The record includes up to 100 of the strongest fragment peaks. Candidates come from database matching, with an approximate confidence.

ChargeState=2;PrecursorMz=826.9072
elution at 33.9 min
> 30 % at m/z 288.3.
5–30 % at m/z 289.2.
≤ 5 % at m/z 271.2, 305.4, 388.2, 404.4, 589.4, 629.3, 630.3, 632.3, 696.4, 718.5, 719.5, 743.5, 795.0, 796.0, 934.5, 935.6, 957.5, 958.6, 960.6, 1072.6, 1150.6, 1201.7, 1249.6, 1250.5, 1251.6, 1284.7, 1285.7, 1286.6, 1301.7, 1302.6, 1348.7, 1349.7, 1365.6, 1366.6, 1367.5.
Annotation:
288.3	y2+ +IR
629.3	y5+ +PED
957.5	y8+ +LTN
1365.6	b9+
1348.7	b9-NH3+
630.3	y5+ iso1
958.6	y8+ iso1
1349.7	b9-NH3+ iso1
1366.6	b9+ iso1
Possible sequences:
#1 (itraq8)-M(ox)EDLTNPEDIR (99%)
Monoisotopic mass: 1651.8030 Da | Share of listed intensity explained: 67% | From protein: BMS1 ribosome biogenesis factor (Bms1, A0A096MJ94) | Protein positions: 261-271 | Order taken from the database: M1-D3, L4-N6, P7-D9, I10-R11

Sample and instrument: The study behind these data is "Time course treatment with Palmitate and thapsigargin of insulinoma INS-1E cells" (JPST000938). Origin (species): Rattus rattus. Sample conditions: material: INS-1E insulinoma cells; strain: INS-1E. Proteins were subjected to digestion with trypsin. Acquired on LTQ Orbitrap Velos with CID. Fragment tolerance: 0.5 m/z.